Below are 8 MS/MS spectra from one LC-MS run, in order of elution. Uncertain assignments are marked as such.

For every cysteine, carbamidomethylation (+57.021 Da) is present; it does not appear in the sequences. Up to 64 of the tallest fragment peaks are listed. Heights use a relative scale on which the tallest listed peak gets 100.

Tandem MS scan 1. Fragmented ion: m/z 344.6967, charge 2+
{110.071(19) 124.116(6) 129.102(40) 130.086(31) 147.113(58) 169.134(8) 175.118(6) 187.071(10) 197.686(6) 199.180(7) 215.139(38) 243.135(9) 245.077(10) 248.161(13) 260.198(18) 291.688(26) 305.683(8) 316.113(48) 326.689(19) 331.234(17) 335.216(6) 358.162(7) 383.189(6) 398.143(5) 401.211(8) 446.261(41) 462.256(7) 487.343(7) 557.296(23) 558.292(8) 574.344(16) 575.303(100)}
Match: ELAVGSL
How sure: medium
Assigned peaks:
| m/z | ion |
|---|---|
| 215.139 | a2 |
| 243.135 | b2 |
| 446.261 | y5 |
| 557.296 | b6 |

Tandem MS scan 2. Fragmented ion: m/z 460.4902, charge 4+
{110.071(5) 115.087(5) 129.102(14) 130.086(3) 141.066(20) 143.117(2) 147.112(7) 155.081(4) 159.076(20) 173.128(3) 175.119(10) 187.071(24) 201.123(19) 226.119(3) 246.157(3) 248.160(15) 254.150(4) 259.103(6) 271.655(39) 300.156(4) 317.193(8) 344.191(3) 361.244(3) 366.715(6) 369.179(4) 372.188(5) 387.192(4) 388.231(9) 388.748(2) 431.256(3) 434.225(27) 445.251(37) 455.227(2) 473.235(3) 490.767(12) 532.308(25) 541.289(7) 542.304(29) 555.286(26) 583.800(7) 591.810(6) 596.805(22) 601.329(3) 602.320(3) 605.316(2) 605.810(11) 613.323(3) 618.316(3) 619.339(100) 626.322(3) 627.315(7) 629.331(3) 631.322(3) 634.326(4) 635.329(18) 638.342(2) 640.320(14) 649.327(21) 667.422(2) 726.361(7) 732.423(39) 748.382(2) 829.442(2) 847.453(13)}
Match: STRGPRPDLETSPGAAAR
How sure: high
Theoretical neutral mass: 1837.9395 Da; Organism: Mus musculus
Assigned peaks:
| m/z | ion |
|---|---|
| 175.119 | y1 |
| 226.119 | int PGA |
| 246.157 | y2 |
| 271.655 | y6++ |
| 317.193 | y3 |
| 388.231 | y4 |
| 434.225 | b8++ |
| 445.251 | y5 |
| 490.767 | b9++ |
| 542.304 | y6 |
| 555.286 | b10++ |
| 596.805 | b11-H2O++ |
| 605.810 | b11++ |
| 629.331 | y7 |
| 638.342 | b6-NH3 |
| 640.320 | b12-H2O++ |
| 649.327 | b12++ |
| 726.361 | b14++ |
Another precursor seems to contribute: ADISGNITK [z=2] - y1 147.112, b2 187.071, y2 248.160, b3 300.156, y3 361.244, y5 532.308, y6 619.339, y7 732.423, y8 847.453

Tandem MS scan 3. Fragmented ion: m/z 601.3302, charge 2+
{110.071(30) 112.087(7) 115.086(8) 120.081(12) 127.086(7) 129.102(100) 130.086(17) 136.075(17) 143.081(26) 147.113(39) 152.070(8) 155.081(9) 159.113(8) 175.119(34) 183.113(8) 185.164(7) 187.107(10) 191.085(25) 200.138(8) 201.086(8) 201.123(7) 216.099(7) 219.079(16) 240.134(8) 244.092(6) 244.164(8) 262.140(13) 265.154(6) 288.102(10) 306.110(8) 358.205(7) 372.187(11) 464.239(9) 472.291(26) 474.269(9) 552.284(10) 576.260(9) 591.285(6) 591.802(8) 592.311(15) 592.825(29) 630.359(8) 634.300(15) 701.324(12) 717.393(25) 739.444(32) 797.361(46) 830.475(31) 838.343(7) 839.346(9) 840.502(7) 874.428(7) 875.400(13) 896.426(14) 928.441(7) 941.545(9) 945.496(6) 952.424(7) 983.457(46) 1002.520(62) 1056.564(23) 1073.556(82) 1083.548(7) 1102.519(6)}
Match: KAGDLSNELVR
How sure: high
Theoretical neutral mass: 1200.6463 Da; Organism: Mus musculus
Assigned peaks:
| m/z | ion |
|---|---|
| 112.087 | imm R-NH3 |
| 175.119 | y1 |
| 183.113 | b2-NH3 |
| 200.138 | b2 |
| 240.134 | b3-NH3 |
| 244.092 | int AGD |
| 372.187 | b4 |
| 592.825 | prec-NH3++ |
| 630.359 | y5 |
| 717.393 | y6 |
| 830.475 | y7 |
| 945.496 | y8 |
| 1002.520 | y9 |
| 1073.556 | y10 |

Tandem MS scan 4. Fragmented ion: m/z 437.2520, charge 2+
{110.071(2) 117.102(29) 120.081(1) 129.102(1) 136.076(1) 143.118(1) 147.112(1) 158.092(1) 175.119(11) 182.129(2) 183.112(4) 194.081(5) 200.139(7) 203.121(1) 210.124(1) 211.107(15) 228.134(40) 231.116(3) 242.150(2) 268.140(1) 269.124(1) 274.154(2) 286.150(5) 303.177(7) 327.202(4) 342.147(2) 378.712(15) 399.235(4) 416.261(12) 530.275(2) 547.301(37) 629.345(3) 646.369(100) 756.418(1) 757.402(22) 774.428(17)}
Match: VQVMLQR
How sure: high
Theoretical neutral mass: 872.4902 Da
Assigned peaks:
| m/z | ion |
|---|---|
| 158.092 | y1-NH3 |
| 175.119 | y1 |
| 200.139 | a2 |
| 203.121 | int VM-CO |
| 210.124 | b2-H2O |
| 211.107 | b2-NH3 |
| 228.134 | b2 |
| 231.116 | int VM |
| 242.150 | int LQ |
| 274.154 | y4++ |
| 286.150 | y2-NH3 |
| 303.177 | y2 |
| 327.202 | b3 |
| 399.235 | y3-NH3 |
| 416.261 | y3 |
| 530.275 | y4-NH3 |
| 547.301 | y4 |
| 629.345 | y5-NH3 |
| 646.369 | y5 |
| 757.402 | y6-NH3 |
| 774.428 | y6 |

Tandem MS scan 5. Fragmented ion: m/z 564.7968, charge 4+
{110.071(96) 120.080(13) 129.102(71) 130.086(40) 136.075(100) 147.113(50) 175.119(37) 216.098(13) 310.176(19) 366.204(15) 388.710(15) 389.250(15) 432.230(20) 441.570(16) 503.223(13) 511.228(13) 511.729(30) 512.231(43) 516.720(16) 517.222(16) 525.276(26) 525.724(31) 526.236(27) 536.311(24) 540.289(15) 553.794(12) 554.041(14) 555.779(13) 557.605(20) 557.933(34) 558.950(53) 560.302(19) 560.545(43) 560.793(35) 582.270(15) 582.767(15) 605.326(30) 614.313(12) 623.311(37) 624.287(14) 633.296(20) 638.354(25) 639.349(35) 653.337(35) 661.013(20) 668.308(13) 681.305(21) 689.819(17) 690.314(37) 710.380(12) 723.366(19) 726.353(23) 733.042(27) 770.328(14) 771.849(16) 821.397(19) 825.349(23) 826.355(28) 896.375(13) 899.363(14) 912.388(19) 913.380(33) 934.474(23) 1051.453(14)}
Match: RRQLQEERPELSESELTR
How sure: fairly high
Theoretical neutral mass: 2255.1618 Da
Assigned peaks:
| m/z | ion |
|---|---|
| 175.119 | y1 |
| 366.204 | b8+++ |
| 389.250 | y3 |
| 441.570 | b10+++ |
| 540.289 | b8-NH3++ |
| 560.302 | prec-H2O++++ |
| 560.545 | prec-NH3++++ |
| 560.793 | prec-NH3++++ M+1 |
| 605.326 | y5 |
| 623.311 | b15+++ |
| 653.337 | b10-NH3++ |
| 661.013 | b16+++ |
| 723.366 | y12++ |
| 821.397 | y7 |
| 934.474 | y8 |

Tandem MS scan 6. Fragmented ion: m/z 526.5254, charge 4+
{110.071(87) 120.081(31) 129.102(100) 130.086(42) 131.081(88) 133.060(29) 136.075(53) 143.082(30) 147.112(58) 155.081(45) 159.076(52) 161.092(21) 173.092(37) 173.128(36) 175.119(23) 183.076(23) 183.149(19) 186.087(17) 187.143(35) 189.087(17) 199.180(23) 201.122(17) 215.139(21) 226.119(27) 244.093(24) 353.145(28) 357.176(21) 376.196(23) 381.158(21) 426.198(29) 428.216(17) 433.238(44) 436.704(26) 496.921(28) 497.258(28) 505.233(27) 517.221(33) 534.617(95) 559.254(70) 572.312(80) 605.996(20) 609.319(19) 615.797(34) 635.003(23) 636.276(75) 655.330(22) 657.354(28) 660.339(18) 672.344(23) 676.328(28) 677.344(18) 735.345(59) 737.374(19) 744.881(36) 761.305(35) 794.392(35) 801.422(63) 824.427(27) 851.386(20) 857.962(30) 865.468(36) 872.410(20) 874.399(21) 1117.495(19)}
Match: EASTLIDRPAPQFERASSK
How sure: high
Theoretical neutral mass: 2102.0756 Da; Organism: Mus musculus
Assigned peaks:
| m/z | ion |
|---|---|
| 120.081 | imm F |
| 129.102 | y1-H2O |
| 130.086 | y1-NH3 |
| 147.112 | y1 |
| 161.092 | y3++ |
| 173.092 | a2 |
| 183.076 | b2-H2O |
| 496.921 | y13+++ |
| 497.258 | y13+++ M+1 |
| 534.617 | y14+++ |
| 572.312 | y15+++ |
| 605.996 | y16+++ |
| 609.319 | y11++ |
| 635.003 | y17+++ |
| 744.881 | y13++ |
| 801.422 | y14++ |
| 824.427 | y7 |
| 857.962 | y15++ |
Another precursor seems to contribute: SADKDPM[Oxidation]LLSGTHVMEGSGR [z=4] - b2 159.076, y1 175.119, y4 376.196, y5 505.233, b5 517.221, y6 636.276, y7 735.345, b8 874.399

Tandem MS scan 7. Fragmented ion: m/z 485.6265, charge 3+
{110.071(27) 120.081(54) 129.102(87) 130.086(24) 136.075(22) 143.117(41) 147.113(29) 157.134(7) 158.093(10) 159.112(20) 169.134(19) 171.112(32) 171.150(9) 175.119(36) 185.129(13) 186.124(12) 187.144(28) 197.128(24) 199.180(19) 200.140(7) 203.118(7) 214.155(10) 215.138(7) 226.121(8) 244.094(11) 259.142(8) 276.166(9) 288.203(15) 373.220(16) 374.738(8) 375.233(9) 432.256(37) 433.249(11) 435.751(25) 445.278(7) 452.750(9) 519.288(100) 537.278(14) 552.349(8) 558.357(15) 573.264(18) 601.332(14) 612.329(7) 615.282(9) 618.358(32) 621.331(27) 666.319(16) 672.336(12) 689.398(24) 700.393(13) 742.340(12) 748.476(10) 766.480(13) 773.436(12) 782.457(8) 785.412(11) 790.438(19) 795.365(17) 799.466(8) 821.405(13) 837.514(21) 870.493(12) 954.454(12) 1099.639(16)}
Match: VAGKPVLTAVSGVTR
How sure: high
Theoretical neutral mass: 1453.8617 Da; Organism: Mus musculus
Assigned peaks:
| m/z | ion |
|---|---|
| 143.117 | a2 |
| 158.093 | y1-NH3 |
| 171.112 | b2 |
| 175.119 | y1 |
| 200.140 | a3 |
| 259.142 | y2-NH3 |
| 276.166 | y2 |
| 374.738 | b8-H2O++ |
| 375.233 | y3 |
| 432.256 | y4 |
| 519.288 | y5 |
| 552.349 | b6 |
| 601.332 | y6-NH3 |
| 618.358 | y6 |
| 689.398 | y7 |
| 748.476 | b8-H2O |
| 766.480 | b8 |
| 790.438 | y8 |
| 837.514 | b9 |
| 1099.639 | y11 |

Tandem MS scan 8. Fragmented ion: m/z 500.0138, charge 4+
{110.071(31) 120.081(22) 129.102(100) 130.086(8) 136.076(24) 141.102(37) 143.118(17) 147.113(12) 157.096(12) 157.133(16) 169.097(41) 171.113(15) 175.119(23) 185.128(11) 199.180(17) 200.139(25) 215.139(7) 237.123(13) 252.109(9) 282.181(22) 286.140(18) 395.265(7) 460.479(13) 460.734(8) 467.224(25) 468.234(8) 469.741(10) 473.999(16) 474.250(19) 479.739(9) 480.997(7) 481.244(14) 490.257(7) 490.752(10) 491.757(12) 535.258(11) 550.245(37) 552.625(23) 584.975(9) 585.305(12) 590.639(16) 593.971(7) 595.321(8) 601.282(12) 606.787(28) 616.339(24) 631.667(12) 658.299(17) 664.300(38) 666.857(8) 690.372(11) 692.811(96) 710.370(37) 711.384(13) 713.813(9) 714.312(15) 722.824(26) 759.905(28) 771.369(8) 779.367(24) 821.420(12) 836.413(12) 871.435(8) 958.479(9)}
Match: NLNHVSYGRLTFKYER
How sure: high
Theoretical neutral mass: 1996.0279 Da
Assigned peaks:
| m/z | ion |
|---|---|
| 110.071 | imm H |
| 120.081 | imm F |
| 136.076 | imm Y |
| 175.119 | y1 |
| 200.139 | a2 |
| 467.224 | y3 |
| 552.625 | y13+++ |
| 590.639 | y14+++ |
| 595.321 | y4 |
| 666.857 | y10++ |
| 710.370 | y11++ |
| 759.905 | y12++ |

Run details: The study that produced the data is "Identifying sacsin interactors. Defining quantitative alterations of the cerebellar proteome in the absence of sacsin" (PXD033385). Species listed for the study: Homo sapiens and Mus musculus. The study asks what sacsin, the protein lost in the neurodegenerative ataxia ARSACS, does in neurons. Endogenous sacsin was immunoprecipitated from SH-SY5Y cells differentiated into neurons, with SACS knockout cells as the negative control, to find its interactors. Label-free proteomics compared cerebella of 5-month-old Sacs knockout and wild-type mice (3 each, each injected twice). enzyme=trypsin. Fragmentation was done with HCD.